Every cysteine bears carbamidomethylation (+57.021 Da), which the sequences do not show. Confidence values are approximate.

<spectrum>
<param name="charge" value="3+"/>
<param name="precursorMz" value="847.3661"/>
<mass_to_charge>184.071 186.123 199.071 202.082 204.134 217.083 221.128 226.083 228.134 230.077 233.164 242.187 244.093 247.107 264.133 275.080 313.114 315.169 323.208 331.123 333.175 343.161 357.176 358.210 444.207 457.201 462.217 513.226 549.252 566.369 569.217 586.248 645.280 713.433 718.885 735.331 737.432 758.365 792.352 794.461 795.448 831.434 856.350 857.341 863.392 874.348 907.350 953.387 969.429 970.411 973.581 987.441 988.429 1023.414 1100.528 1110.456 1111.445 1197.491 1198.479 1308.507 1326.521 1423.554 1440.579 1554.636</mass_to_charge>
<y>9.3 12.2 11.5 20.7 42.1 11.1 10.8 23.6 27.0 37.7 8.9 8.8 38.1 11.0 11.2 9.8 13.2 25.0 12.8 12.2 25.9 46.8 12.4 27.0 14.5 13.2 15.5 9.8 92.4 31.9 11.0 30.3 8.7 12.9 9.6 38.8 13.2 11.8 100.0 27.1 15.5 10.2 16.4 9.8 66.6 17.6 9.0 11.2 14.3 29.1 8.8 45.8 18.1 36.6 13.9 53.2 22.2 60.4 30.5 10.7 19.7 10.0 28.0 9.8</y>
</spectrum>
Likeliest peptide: NDLNESSNILNESSCAGWSEEGK
Confidence: 99%
Modified residues: only the fixed ones | Matched intensity: 80% | Observed mass: 2539.076 Da
Peak labels:
* 186.123 = y2-H2O
* 199.071 = internal-ES-H2O
* 202.082 = a2
* 204.134 = y2
* 217.083 = internal-ES
* 226.083 = internal-NE-H2O
* 228.134 = internal-LN
* 230.077 = b2
* 244.093 = internal-NE
* 313.114 = internal-NES-H2O
* 315.169 = a3
* 331.123 = internal-NES
* 333.175 = y3
* 343.161 = b3
* 357.176 = internal-LNE
* 444.207 = y4-H2O
* 457.201 = b4
* 462.217 = y4
* 549.252 = y5
* 569.217 = b5-NH3
* 586.248 = b5
* 735.331 = y6
* 792.352 = y7
* 856.350 = b8-H2O
* 857.341 = b8-NH3
* 863.392 = y8
* 874.348 = b8
* 969.429 = b9-H2O
* 970.411 = b9-NH3
* 987.441 = b9
* 988.429 = b9 iso1
* 1023.414 = y9
* 1100.528 = b10
* 1110.456 = y10
* 1111.445 = y10 iso1
* 1197.491 = y11
* 1198.479 = y11 iso1
* 1308.507 = y12-H2O
* 1326.521 = y12
* 1423.554 = y13-NH3
* 1440.579 = y13

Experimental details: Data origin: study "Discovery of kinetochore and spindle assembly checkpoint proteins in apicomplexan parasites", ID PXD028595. Derived from Plasmodium berghei anka. Sample details: strain: ANKA; extract: immunoprecipitation (on-bead digest). Recorded on Q Exactive HF.